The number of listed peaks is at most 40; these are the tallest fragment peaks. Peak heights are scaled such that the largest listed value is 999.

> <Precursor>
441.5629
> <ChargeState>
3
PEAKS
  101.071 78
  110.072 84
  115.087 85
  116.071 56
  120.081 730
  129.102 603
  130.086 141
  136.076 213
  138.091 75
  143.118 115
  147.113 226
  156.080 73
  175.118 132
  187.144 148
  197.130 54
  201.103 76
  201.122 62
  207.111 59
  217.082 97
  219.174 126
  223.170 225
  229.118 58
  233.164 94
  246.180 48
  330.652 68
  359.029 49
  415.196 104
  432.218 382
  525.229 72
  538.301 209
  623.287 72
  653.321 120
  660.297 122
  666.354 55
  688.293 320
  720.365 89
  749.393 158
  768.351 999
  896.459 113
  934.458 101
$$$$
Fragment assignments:
147.113 y1+ +K
749.393 y6+
896.459 y7+ +F
129.102 y1-H2O+
130.086 y1-NH3+
653.321 b6-H2O+
120.081 imm. F
136.076 imm. Y
Proposed sequence: LPTDFPADRYK
How sure: 90%
Mods: none | Molecular formula: C61H91N15O18 | Theoretical neutral mass: 1321.6667 Da | Precursor mass error: +0.2 ppm | Matched intensity: 34% | Bond coverage: 3 of 10 | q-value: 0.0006 | Protein: Uncharacterized protein (Fjoh_3598, A5FDW3) | Protein positions: 89-99 | Order not fixed by the main ion series: L1-D4, P6-Y10

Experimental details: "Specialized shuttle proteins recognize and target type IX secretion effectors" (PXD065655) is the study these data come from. Organism of origin: Flavobacterium johnsoniae. Sample details: strain: CJ1827 (streptomycin-resistant derivative of ATCC 17061); material: cell lysate; medium: Casitone Yeast Extract (CYE); extract: anti-GFP co-immunoprecipitation after DSSO cross-linking. Protease used: trypsin. Which instrument? Q Exactive Plus. Peaks come from MaxQuant's processed lists, in which most multiply charged fragments are given as 1+.